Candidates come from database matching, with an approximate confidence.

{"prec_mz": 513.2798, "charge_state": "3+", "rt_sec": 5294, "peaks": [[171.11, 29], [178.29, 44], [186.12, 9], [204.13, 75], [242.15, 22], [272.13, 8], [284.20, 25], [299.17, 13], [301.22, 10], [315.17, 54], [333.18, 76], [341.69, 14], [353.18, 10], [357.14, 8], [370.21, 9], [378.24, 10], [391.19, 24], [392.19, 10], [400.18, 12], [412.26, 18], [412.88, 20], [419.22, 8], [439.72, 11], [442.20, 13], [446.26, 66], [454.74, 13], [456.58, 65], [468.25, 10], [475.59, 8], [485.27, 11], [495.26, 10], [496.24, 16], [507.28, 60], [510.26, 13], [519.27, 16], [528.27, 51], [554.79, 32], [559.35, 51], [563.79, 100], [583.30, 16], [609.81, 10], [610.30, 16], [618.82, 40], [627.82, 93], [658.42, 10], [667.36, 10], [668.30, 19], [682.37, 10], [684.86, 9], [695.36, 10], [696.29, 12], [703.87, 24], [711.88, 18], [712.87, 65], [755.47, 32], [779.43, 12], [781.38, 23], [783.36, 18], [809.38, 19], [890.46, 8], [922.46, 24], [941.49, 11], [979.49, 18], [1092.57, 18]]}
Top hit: LGIQAFEPVLIEGK, carrying an aluminium ion in place of three protons (+23.958 Da) at an undetermined site
Reliability: highly likely
From protein: DNA-directed RNA polymerase subunit beta' (rpoC, P0A8T8)
Residues: 432-445
Species: Escherichia coli
Peak labels:
ion	m/z
y2	204.13
y3	333.18
y4	446.26
y5	559.35
y6	658.42
y7	755.47
y7^2	378.24
y8^2	454.74
y9^2	528.27
y10^2	563.79
y11^2	627.82
y12^3	456.58
y13^2	712.87
y13^3	475.59
b2	171.11
b3	284.20
b4	412.26
b7	783.36
b9	979.49
b10	1092.57
y2-H2O	186.12
y3-H2O	315.17
y8-H2O	890.46
y9-H2O^2	519.27
y10-H2O^2	554.79
y11-H2O^2	618.82
y13-H2O^2	703.87
parent-H2O^3	507.28
int. IQ	242.15
int. GIQ	299.17
int. GIQA	370.21

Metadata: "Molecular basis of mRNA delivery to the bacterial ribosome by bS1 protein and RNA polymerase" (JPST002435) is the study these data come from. The sample under study is from Escherichia coli. Experimental condition: fraction: peptide SEC fraction 10. For digestion, trypsin was used. How were the spectra acquired? On Orbitrap Fusion Lumos, using HCD.